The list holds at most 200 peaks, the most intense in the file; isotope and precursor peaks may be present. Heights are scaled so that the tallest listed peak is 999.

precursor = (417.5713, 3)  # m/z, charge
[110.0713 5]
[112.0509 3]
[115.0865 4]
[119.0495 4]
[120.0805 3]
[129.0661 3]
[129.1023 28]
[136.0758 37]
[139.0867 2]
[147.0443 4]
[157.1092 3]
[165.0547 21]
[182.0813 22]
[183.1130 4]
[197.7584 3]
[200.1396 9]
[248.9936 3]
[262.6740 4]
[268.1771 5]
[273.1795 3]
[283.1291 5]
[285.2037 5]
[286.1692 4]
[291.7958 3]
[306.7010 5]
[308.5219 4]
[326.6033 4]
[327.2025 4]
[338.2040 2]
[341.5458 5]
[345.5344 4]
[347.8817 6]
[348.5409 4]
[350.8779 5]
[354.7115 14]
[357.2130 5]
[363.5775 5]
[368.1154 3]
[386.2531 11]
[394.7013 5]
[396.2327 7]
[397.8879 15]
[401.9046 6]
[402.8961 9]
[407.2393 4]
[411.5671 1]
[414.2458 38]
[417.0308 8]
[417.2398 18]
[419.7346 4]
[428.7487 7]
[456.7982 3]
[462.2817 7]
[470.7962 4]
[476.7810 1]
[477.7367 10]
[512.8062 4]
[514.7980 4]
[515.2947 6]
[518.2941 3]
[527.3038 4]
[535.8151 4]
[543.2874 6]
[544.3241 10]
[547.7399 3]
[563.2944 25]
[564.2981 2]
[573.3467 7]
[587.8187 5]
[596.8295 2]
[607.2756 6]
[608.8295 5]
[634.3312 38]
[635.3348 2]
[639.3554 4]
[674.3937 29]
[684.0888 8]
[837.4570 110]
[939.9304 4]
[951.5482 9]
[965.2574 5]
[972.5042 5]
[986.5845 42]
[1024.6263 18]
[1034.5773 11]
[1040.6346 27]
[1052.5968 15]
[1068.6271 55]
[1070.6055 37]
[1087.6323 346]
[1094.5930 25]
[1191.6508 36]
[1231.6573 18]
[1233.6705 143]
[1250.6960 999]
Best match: RKEERRITY 90%
Formula: C53H91N19O16
Calculated mass: 1249.6891 Da
Matched intensity: 53%
Backbone bonds with an ion: 6 of 8
Protein match: Eukaryotic translation initiation factor 3 subunit A (EIF3A, Q14152)
Position in protein: 798-806
Organism: Homo sapiens
Order taken from the database: R5-I7
Fragment matches:
  136.0758 immonium Y
  182.0813 y1
  268.1771 b2-NH3
  283.1291 y2
  285.2037 b2
  354.7115 y5^2
  386.2531 a3
  396.2327 b3-H2O
  411.5671 precursor-H2O^3
  414.2458 b3
  419.7346 b6-NH3^2
  515.2947 a4
  543.2874 b4
  837.4570 y6
  951.5482 b7-NH3
  1052.5968 b8-NH3
  1094.5930 y8
  1250.6960 precursor

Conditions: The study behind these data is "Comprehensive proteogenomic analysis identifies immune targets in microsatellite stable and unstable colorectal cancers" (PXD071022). The sample comes from Homo sapiens. Conditions of this sample: material: primary tumor tissue (colon); clinical group: colorectal adenocarcinoma; extract: HLA class I peptides (W6/32 immunoprecipitation). No digest: the peptides were measured without adding a protease. Mass spectrometer used: Orbitrap Ascend.